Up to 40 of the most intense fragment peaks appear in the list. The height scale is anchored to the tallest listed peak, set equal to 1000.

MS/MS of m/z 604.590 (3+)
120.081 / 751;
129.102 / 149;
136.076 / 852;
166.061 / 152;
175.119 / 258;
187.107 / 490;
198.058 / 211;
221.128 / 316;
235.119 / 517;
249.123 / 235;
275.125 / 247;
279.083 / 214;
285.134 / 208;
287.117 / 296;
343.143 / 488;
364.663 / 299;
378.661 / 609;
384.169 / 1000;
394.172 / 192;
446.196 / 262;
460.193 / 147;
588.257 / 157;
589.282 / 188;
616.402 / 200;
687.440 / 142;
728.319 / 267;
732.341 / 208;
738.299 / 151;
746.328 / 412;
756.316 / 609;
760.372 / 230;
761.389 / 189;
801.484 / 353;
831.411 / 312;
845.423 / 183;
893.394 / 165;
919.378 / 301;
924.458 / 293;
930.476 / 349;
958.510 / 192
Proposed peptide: HHHTDGAYFGTGFPHM
Estimated confidence: 0.99
Chemical formula: C82H106N24O22S
Share of listed intensity explained: 58%
Source protein: Casein kinase II subunit beta (CSNK2B, P67870)
Residues the ladder does not order: H3-G6, G10-T11, G12-F13, H15-M16
Labelled peaks: imm(F) at 120.08, imm(Y) at 136.08, int. PH at 235.12, b2 at 275.13, y2 at 287.12, b6^2 at 343.14, y7-18^2 at 364.66, b7^2 at 378.66, y3 at 384.17, b3-18 at 394.17, b8^2 at 460.19, y5 at 588.26, y7-18 at 728.32, b7-18 at 738.30, y7 at 746.33, b7 at 756.32, y8 at 893.39, b8 at 919.38

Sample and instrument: This one is from Homo sapiens. Recorded for this sample: run type: fraction series; strain: HEK293; material: cells; dose: 250 µg peptide; fraction: 06. Fragmented by HCD.